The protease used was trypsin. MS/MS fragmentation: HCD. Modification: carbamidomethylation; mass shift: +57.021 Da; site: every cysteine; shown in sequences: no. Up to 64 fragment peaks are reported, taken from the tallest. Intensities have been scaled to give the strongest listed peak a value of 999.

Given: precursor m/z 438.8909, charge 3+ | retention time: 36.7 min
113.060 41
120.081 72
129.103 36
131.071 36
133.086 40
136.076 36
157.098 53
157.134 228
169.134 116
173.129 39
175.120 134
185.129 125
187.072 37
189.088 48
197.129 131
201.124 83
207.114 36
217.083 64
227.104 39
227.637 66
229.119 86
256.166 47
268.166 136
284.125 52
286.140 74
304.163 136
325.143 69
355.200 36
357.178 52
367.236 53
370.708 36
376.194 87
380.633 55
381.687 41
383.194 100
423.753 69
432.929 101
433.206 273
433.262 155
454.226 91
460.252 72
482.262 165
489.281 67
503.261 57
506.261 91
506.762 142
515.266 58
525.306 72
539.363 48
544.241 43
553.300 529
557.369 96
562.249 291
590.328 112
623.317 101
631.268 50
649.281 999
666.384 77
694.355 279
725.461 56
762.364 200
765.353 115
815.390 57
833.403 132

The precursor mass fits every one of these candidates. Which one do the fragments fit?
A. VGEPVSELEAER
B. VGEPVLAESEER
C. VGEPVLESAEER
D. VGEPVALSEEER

The answer is D, VGEPVALSEEER.

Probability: 99%
Peak identities: 129.103 a2; 157.098 b2; 157.134 int(AL-28); 169.134 int(PV-28); 173.129 int(LS-28); 175.120 y1; 185.129 int(AL); 187.072 int(GE); 189.088 int(SE-28); 197.129 int(PV); 201.124 int(LS); 217.083 int(SE); 227.104 int(EP); 268.166 int(PVA); 284.125 int(GEP); 286.140 b3; 304.163 y2; 325.143 y5(2+); 355.200 a4; 381.687 y6(2+); 383.194 b4; 433.206 y3; 482.262 b5; 506.261 y9-18(2+); 515.266 y9(2+); 525.306 a6; 544.241 y4-18; 553.300 b6; 562.249 y4; 631.268 y5-18; 649.281 y5; 666.384 b7; 762.364 y6; 815.390 y7-18; 833.403 y7